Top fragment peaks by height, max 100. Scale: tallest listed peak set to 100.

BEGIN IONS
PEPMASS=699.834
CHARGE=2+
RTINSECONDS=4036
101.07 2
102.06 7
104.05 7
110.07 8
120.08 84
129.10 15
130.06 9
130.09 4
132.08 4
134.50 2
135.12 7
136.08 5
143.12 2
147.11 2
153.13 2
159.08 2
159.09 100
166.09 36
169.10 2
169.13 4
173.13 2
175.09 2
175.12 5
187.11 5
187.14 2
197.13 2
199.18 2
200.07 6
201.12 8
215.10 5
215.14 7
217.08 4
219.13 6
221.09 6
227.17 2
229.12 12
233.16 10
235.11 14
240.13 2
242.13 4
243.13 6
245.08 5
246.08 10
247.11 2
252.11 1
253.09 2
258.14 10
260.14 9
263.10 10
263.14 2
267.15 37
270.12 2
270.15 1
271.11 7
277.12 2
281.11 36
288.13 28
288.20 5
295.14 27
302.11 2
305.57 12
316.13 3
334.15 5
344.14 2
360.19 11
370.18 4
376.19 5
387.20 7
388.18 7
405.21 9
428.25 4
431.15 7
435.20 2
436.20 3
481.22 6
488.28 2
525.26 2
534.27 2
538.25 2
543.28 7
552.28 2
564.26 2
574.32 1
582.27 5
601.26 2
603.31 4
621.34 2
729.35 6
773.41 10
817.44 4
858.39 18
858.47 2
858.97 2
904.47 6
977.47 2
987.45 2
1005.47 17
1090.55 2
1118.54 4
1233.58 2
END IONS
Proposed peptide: KEGIDWEFIDF
Probability correct: 99%
Also possible: n/a
Formula: C67H91N13O20
Calculated mass: 1397.6503 Da
Bonds covered: 8 of 10
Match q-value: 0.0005
From protein: Myosin-4 (Myh4, Q5SX39)
Taxon: Mus musculus
Measured neutral mass: 1397.653 Da
Specificity: one end was not made by the enzyme
Order not fixed by the main ion series: K1-E2, G3-I4
Fragment ions: 166.09 (y1); 281.11 (y2); 258.14 (b2); 428.25 (b4); 543.28 (b5); 729.35 (b6); 858.39 (b7); 1005.47 (b8); 1118.54 (b9); 1233.58 (b10); 263.10 (y2-H2O); 376.19 (y3-H2O); 240.13 (b2-H2O); 525.26 (b5-H2O); 263.14 (b5-H2O^2+); 987.45 (b8-H2O); 977.47 (a8); 1090.55 (a9); 201.12 (int(ID-CO)); 229.12 (int(ID)); 277.12 (int(EF)); 288.13 (int(WE-CO)); 302.11 (int(DW)); 316.13 (int(WE)); 431.15 (int(DWE)); 102.06 (imm. E); 120.08 (imm. F); 159.09 (imm. W)

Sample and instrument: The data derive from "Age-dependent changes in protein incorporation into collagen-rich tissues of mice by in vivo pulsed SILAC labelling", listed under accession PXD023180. The sample material stems from Mus musculus. The sample: treatment: pulsed SILAC heavy lysine diet. The peptides come from proteins digested with trypsin. Spectra were acquired by HCD fragmentation.